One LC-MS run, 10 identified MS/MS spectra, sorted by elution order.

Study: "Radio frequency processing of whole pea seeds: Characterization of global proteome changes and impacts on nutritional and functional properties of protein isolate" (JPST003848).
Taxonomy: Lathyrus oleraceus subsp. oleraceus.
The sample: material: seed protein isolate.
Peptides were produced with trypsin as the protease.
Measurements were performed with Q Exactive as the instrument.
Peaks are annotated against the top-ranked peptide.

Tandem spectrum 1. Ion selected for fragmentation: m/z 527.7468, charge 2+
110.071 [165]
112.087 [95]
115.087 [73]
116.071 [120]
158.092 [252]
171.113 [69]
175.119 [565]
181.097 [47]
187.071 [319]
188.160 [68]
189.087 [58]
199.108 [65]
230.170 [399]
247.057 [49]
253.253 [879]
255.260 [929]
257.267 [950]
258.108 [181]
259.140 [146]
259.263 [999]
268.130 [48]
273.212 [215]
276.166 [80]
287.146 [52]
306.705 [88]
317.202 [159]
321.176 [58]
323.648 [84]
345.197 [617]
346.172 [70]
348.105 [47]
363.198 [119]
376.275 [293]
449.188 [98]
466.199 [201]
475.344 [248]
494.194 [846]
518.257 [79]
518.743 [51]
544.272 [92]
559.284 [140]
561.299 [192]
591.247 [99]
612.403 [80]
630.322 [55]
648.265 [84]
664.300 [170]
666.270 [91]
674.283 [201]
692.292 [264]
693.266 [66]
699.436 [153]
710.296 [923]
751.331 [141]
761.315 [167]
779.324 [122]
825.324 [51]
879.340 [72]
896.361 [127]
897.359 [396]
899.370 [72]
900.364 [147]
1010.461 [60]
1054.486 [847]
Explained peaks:
m/z 710.296: y6
m/z 1054.486: precursor
m/z 494.194: b2
m/z 345.197: b1
m/z 175.119: y1
m/z 230.170: intact tag
m/z 692.292: b4
m/z 158.092: y1-NH3
m/z 674.283: b4-H2O
m/z 466.199: a2
m/z 561.299: y5
m/z 664.300: a4
m/z 761.315: b5-H2O
m/z 317.202: a1
m/z 259.140: y2-NH3
m/z 751.331: a5
m/z 779.324: b5
m/z 363.198: y3
m/z 591.247: b3
m/z 112.087: Imm-R-NH3
m/z 544.272: y5-NH3
m/z 276.166: y2
m/z 346.172: y3-NH3
m/z 693.266: y6-NH3
m/z 518.743: precursor-H2O(2+)
m/z 348.105: int(C[+45.9877]PT)
Possible sequences:
* [+229.1629]-DC[+45.9877]PTSTR 90%
Species: Pisum sativum

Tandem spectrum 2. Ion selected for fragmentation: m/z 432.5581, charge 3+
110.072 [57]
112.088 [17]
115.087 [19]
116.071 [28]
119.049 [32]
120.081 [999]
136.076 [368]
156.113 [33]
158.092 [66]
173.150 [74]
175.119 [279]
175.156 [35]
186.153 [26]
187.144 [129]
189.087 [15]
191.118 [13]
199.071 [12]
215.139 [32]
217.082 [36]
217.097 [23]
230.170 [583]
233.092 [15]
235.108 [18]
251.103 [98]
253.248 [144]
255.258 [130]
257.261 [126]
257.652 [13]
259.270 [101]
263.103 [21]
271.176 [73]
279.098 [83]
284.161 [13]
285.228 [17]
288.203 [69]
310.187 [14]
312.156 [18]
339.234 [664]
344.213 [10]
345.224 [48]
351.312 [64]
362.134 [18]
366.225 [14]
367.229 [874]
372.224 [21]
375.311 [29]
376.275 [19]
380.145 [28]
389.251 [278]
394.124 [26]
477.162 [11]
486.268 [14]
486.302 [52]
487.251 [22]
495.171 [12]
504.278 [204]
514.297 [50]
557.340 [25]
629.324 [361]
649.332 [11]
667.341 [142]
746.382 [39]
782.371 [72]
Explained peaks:
m/z 120.081: Imm-F
m/z 367.229: b1
m/z 339.234: a1
m/z 230.170: intact tag
m/z 136.076: Imm-Y
m/z 629.324: b3
m/z 175.119: y1
m/z 389.251: y3
m/z 504.278: y4
m/z 667.341: y5
m/z 187.144: int(TI-CO)
m/z 251.103: int(DY-CO)
m/z 279.098: int(DY)
m/z 271.176: y2-NH3
m/z 782.371: y6
m/z 288.203: y2
m/z 158.092: y1-NH3
m/z 110.072: Imm-H
m/z 486.302: a2
m/z 514.297: b2
m/z 217.082: int(DT)
m/z 215.139: int(TI)
m/z 380.145: int(YDT)
m/z 394.124: int(DYD)
m/z 487.251: y4-NH3
m/z 263.103: int(FD)
m/z 372.224: y3-NH3
m/z 362.134: int(YDT-H2O)
m/z 235.108: int(FD-CO)
m/z 112.088: Imm-R-NH3
m/z 189.087: int(DT-CO)
m/z 486.268: y4-H2O
m/z 257.652: b2(2+)
m/z 495.171: int(DYDT)
m/z 199.071: int(DT-H2O)
m/z 649.332: y5-H2O
Possible sequences:
* (+229.16)-HFDYDTIR 99%
PTMs: a TMT 6/10/11-plex tag on the N-terminus
Molecular formula: C56[13C]4H87N14[15N]O17
Precursor mass error: +1.2 ppm
Cleavages seen: 7 of 7
Species: Pisum sativum

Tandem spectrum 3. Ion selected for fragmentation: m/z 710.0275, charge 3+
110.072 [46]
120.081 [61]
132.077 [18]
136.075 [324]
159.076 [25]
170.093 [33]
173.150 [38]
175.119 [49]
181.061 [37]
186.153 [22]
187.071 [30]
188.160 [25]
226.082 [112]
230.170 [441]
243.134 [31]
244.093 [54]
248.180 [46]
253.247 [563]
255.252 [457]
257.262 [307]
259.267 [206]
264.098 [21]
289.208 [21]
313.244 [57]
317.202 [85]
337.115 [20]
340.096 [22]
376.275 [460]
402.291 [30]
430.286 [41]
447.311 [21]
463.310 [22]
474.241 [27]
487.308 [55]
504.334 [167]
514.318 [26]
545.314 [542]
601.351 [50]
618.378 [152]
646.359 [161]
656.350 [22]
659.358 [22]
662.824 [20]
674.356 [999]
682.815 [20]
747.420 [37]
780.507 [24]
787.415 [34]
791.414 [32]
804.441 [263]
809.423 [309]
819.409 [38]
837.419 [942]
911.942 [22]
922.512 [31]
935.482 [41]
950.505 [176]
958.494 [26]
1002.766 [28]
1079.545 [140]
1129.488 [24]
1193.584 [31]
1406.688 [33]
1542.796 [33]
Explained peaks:
m/z 674.356: b4
m/z 837.419: b5
m/z 545.314: b3
m/z 376.275: y1
m/z 230.170: intact tag
m/z 136.075: Imm-Y
m/z 809.423: a5
m/z 804.441: y5
m/z 950.505: b6
m/z 504.334: y2
m/z 646.359: a4
m/z 618.378: y3
m/z 1079.545: b7
m/z 226.082: int(EN-H2O)
m/z 317.202: b1
m/z 487.308: y2-NH3
m/z 244.093: int(EN)
m/z 601.351: y3-NH3
m/z 430.286: b2
m/z 935.482: y6
m/z 819.409: b5-H2O
m/z 747.420: y4
m/z 787.415: y5-NH3
m/z 922.512: a6
m/z 1193.584: b8
m/z 243.134: int(IE)
m/z 402.291: a2
m/z 187.071: int(GE)
m/z 159.076: int(GE-CO)
m/z 656.350: b4-H2O
m/z 289.208: a1
Possible sequences:
* (+229.16)-SLDEYIENMGENQK(+229.16) 99%
PTMs: a TMT 6/10/11-plex tag on the N-terminus and a TMT 6/10/11-plex tag on K14
Molecular formula: C85[13C]8H148N20[15N]2O32S
Precursor mass error: +2.2 ppm
Cleavages seen: 13 of 13
Species: Pisum sativum

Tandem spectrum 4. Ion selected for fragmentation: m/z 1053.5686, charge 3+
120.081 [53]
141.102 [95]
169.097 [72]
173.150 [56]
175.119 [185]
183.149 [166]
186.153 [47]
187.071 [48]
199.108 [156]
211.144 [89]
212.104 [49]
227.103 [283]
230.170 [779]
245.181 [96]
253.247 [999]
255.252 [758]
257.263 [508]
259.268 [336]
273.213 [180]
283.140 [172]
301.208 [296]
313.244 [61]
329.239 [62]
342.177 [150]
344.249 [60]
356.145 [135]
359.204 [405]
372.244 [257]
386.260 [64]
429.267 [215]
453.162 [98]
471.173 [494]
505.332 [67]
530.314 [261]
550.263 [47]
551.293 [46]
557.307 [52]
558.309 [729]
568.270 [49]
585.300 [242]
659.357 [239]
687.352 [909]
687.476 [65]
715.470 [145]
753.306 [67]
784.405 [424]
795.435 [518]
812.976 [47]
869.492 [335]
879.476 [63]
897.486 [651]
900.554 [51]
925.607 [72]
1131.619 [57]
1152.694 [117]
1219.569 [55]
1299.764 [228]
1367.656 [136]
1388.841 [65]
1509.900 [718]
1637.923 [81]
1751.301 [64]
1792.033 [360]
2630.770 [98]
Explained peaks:
m/z 687.352: b5
m/z 230.170: intact tag
m/z 558.309: b4
m/z 1509.900: y11
m/z 897.486: b7
m/z 795.435: y7
m/z 471.173: int(PEED)
m/z 784.405: b6
m/z 359.204: y3
m/z 1792.033: y14
m/z 869.492: a7
m/z 301.208: b1
m/z 227.103: int(EP)
m/z 530.314: a4
m/z 372.244: b2
m/z 585.300: y5
m/z 659.357: a5
m/z 1299.764: y9
m/z 429.267: b3
m/z 175.119: y1
m/z 273.213: a1
m/z 283.140: int(PAN)
m/z 183.149: int(PL-CO)
m/z 199.108: int(EP-CO)
m/z 342.177: y3-NH3
m/z 715.470: int(PIFK(+229.16))
m/z 1367.656: b11
m/z 356.145: int(EEP)
m/z 1152.694: y8
m/z 141.102: int(PA-CO)
m/z 211.144: int(PL)
m/z 169.097: int(PA)
m/z 925.607: int(PIFK(+229.16)PL)
m/z 505.332: int(FK(+229.16))
m/z 879.476: b7-H2O
m/z 344.249: a2
m/z 120.081: Imm-F
m/z 568.270: y5-NH3
m/z 212.104: int(NP)
m/z 187.071: int(GE)
Possible sequences:
* (+229.16)-AAGEEPLPEEDPANPIFK(+229.16)PLPEPSR 99%
PTMs: a TMT 6/10/11-plex tag on the N-terminus and a TMT 6/10/11-plex tag on K18
Molecular formula: C137[13C]8H226N32[15N]2O44
Precursor mass error: +4.4 ppm
Cleavages seen: 15 of 24
Species: Pisum sativum

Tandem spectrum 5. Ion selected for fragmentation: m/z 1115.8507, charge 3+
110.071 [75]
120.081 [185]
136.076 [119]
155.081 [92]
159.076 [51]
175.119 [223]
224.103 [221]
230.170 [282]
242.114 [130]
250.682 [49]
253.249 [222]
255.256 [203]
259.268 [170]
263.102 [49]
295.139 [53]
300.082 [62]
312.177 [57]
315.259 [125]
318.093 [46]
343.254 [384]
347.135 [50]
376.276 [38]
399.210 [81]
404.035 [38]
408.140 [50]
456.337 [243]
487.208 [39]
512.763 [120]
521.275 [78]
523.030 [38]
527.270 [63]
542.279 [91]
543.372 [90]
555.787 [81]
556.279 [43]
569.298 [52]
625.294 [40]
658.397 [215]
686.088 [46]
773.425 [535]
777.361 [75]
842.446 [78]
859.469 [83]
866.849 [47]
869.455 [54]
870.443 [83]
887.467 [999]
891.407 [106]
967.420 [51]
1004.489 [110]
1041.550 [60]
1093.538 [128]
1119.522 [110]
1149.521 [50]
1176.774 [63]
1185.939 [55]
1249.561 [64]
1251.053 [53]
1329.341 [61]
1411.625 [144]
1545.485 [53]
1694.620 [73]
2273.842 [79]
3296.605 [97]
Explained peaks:
m/z 887.467: b6
m/z 773.425: b5
m/z 343.254: b1
m/z 230.170: intact tag
m/z 456.337: b2
m/z 175.119: y1
m/z 224.103: int(PGS-H2O)
m/z 658.397: b4
m/z 120.081: Imm-F
m/z 1411.625: y11
m/z 242.114: int(PGS)
m/z 315.259: a1
m/z 136.076: Imm-Y
m/z 1119.522: y9
m/z 1004.489: y8
m/z 891.407: y7
m/z 155.081: int(PG)
m/z 543.372: b3
m/z 870.443: b6-NH3
m/z 859.469: a6
m/z 399.210: y3
m/z 777.361: y6
m/z 110.071: Imm-H
m/z 527.270: y4
m/z 300.082: int(SDD-H2O)
m/z 1041.550: b8
m/z 312.177: y2
m/z 869.455: b6-H2O
m/z 159.076: int(SA)
m/z 408.140: int(YED)
m/z 263.102: int(FD)
m/z 318.093: int(SDD)
Possible sequences:
* (+229.16)-IISDDNPGSASAFDDSLYEDLNSYQSHR 99%
PTMs: a TMT 6/10/11-plex tag on the N-terminus
Molecular formula: C140[13C]4H214N37[15N]O54
Precursor mass error: +0.9 ppm
Cleavages seen: 16 of 27
Species: Pisum sativum

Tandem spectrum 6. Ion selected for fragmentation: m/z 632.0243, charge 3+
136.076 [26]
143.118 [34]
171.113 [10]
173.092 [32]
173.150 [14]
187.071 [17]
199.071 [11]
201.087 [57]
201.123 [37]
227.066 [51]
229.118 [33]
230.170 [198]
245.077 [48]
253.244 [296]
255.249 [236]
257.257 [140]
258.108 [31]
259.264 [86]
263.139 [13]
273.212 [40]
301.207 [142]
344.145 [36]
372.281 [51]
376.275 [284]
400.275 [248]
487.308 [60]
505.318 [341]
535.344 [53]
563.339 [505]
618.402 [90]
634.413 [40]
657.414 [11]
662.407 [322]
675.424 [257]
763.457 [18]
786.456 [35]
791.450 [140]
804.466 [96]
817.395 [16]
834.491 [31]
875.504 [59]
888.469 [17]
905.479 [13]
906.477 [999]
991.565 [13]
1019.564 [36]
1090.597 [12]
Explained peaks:
m/z 906.477: b6
m/z 563.339: b3
m/z 505.318: y2
m/z 662.407: b4
m/z 376.275: y1
m/z 675.424: y4
m/z 400.275: b2
m/z 230.170: intact tag
m/z 301.207: b1
m/z 791.450: b5
m/z 804.466: y5
m/z 618.402: y3
m/z 487.308: y2-H2O
m/z 875.504: y6
m/z 201.087: int(AE)
m/z 535.344: a3
m/z 227.066: int(ED-H2O)
m/z 372.281: a2
m/z 245.077: int(ED)
m/z 273.212: a1
m/z 634.413: a4
m/z 201.123: int(VE-CO)
m/z 344.145: int(VED)
m/z 1019.564: b7
m/z 786.456: y5-H2O
m/z 143.118: int(GL-CO)
m/z 229.118: int(VE)
m/z 173.092: int(AE-CO)
m/z 258.108: int(AEG)
m/z 136.076: Imm-Y
m/z 763.457: a5
m/z 187.071: int(EG)
m/z 888.469: b6-H2O
m/z 991.565: a7
m/z 263.139: int(VY)
m/z 1090.597: b8
m/z 657.414: y4-H2O
m/z 171.113: int(GL)
Possible sequences:
* (+229.16)-AVYVEDIAEGLEK(+229.16) 99%
PTMs: a TMT 6/10/11-plex tag on the N-terminus and a TMT 6/10/11-plex tag on K13
Molecular formula: C80[13C]8H142N16[15N]2O27
Precursor mass error: +0.5 ppm
Cleavages seen: 12 of 12
Species: Pisum sativum

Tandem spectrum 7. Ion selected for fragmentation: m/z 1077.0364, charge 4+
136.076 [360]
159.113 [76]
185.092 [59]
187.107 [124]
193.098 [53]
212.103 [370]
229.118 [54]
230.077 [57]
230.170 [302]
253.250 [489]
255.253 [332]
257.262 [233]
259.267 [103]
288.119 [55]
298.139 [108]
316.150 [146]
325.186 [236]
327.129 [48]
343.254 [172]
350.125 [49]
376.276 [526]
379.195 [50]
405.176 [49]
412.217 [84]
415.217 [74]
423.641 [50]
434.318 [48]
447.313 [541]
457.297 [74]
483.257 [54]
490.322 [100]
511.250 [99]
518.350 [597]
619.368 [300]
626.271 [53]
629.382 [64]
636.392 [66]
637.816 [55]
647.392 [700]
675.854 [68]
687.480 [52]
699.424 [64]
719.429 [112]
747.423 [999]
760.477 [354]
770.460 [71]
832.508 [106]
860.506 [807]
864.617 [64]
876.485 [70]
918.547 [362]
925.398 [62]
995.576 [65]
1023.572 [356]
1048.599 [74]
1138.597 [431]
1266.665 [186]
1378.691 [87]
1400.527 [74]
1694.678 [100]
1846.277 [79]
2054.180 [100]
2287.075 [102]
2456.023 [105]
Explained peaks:
m/z 747.423: b4
m/z 860.506: b5
m/z 647.392: y4
m/z 518.350: y3
m/z 447.313: y2
m/z 376.276: y1
m/z 1138.597: b7
m/z 212.103: int(PN)
m/z 918.547: y7
m/z 136.076: Imm-Y
m/z 1023.572: b6
m/z 760.477: y5
m/z 230.170: intact tag
m/z 619.368: b3
m/z 325.186: int(PNL)
m/z 1266.665: b8
m/z 343.254: b1
m/z 316.150: int(SVE)
m/z 187.107: int(VS)
m/z 719.429: a4
m/z 298.139: int(SVE-H2O)
m/z 832.508: a5
m/z 490.322: b2
m/z 511.250: int(PNLAD)
m/z 1378.691: y11
m/z 412.217: int(SPNL)
m/z 159.113: int(VS-CO)
m/z 415.217: int(VSVE)
m/z 995.576: a6
m/z 629.382: y4-H2O
m/z 185.092: int(SP)
m/z 230.077: int(DGG)
m/z 288.119: int(TEG)
m/z 229.118: int(VE)
m/z 405.176: int(FEQ)
Possible sequences:
* (+229.16)-LFEQIYDQTDGGDGYVSVEVSPNLADDTEGTIEAAK(+229.16) 90%
PTMs: a TMT 6/10/11-plex tag on the N-terminus and a TMT 6/10/11-plex tag on K36
Molecular formula: C182[13C]8H292N42[15N]2O69
Precursor mass error: +6.1 ppm
Cleavages seen: 15 of 35
Species: Pisum sativum

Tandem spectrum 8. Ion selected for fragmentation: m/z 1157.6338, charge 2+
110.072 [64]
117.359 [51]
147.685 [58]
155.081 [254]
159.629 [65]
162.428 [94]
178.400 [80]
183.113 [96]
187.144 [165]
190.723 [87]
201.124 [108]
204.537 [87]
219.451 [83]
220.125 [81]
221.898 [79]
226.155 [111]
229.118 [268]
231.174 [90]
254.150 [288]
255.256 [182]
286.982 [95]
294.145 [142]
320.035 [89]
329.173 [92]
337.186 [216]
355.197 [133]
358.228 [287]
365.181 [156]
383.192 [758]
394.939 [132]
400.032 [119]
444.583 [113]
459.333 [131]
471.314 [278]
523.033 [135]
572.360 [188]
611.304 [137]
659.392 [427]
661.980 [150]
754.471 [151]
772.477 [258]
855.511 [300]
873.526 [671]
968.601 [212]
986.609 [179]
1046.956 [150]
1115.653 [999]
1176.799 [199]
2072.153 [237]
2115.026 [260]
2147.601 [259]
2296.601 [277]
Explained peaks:
m/z 1115.653: b8
m/z 383.192: int(EPGV)
m/z 873.526: b6
m/z 659.392: b4
m/z 855.511: b6-H2O
m/z 254.150: int(PGV)
m/z 358.228: b1
m/z 471.314: b2
m/z 772.477: b5
m/z 968.601: b7-H2O
m/z 572.360: b3
m/z 986.609: b7
m/z 754.471: b5-H2O
m/z 611.304: int(PGVEVE)
Possible sequences:
* (+229.16)-QITSITIEPGVEVEVTIADA 90%
PTMs: a TMT 6/10/11-plex tag on the N-terminus
Molecular formula: C99[13C]4H173N22[15N]O36
Precursor mass error: +0.5 ppm
Cleavages seen: 8 of 19

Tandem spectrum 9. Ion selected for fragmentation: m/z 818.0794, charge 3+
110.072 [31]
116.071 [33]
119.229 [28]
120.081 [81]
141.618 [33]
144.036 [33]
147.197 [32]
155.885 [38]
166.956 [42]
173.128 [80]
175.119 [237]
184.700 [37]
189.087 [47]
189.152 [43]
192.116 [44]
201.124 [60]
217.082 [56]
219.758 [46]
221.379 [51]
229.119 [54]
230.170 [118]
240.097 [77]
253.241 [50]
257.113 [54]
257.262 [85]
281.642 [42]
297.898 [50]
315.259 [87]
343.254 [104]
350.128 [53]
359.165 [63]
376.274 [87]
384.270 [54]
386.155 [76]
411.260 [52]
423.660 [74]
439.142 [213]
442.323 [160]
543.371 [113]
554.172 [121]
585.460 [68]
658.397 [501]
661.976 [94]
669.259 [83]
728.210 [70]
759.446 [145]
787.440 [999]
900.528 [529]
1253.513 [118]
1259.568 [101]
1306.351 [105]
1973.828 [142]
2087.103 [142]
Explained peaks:
m/z 787.440: b5
m/z 900.528: b6
m/z 658.397: b4
m/z 175.119: y1
m/z 439.142: y3
m/z 442.323: b2
m/z 759.446: a5
m/z 554.172: y4
m/z 1253.513: y10
m/z 230.170: intact tag
m/z 543.371: b3
m/z 343.254: b1
m/z 315.259: a1
m/z 173.128: int(VT-CO)
m/z 201.124: int(VT)
m/z 217.082: int(TD)
m/z 229.119: int(ID)
m/z 189.087: int(TD-CO)
Possible sequences:
* [+229.1629]-IVTDELVSLSEQELIDC[+45.9877]DR 90%
Species: Pisum sativum

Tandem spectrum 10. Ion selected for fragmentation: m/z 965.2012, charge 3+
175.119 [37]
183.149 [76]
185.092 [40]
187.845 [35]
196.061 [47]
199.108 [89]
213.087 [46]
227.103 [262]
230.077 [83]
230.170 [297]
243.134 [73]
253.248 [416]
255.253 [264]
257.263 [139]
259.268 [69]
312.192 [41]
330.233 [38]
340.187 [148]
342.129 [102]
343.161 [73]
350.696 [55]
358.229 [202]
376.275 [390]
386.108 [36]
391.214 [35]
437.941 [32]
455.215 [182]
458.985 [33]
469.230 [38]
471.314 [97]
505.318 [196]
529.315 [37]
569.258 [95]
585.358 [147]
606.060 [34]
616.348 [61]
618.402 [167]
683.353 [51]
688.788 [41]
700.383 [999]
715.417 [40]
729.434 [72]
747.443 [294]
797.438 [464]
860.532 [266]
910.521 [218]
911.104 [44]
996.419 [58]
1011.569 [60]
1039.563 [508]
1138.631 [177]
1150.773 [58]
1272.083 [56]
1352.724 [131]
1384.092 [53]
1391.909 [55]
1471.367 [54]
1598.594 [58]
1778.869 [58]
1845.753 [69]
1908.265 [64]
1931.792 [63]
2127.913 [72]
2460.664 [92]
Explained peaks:
m/z 700.383: b4
m/z 1039.563: b7
m/z 797.438: b5
m/z 376.275: y1
m/z 230.170: intact tag
m/z 747.443: y4
m/z 860.532: y5
m/z 227.103: int(PE)
m/z 910.521: b6
m/z 358.229: b1
m/z 505.318: y2
m/z 455.215: int(DPLE)
m/z 1138.631: b8
m/z 618.402: y3
m/z 340.187: int(PLE)
m/z 585.358: b3
m/z 1352.724: b10
m/z 342.129: int(DPE)
m/z 471.314: b2
m/z 569.258: int(PEIDN)
m/z 199.108: int(PE-CO)
m/z 230.077: int(ND)
m/z 243.134: int(LE)
m/z 343.161: int(LND)
m/z 729.434: y4-H2O
m/z 1011.569: a7
m/z 683.353: b4-NH3
m/z 213.087: int(DP)
m/z 185.092: int(DP-CO)
m/z 330.233: a1
Possible sequences:
* (+229.16)-QLNDPLEVVDPEIDNIIELEK(+229.16) 99%
PTMs: a TMT 6/10/11-plex tag on the N-terminus and a TMT 6/10/11-plex tag on K21
Molecular formula: C123[13C]8H215N27[15N]2O43
Precursor mass error: +2.8 ppm
Cleavages seen: 14 of 20
Species: Pisum sativum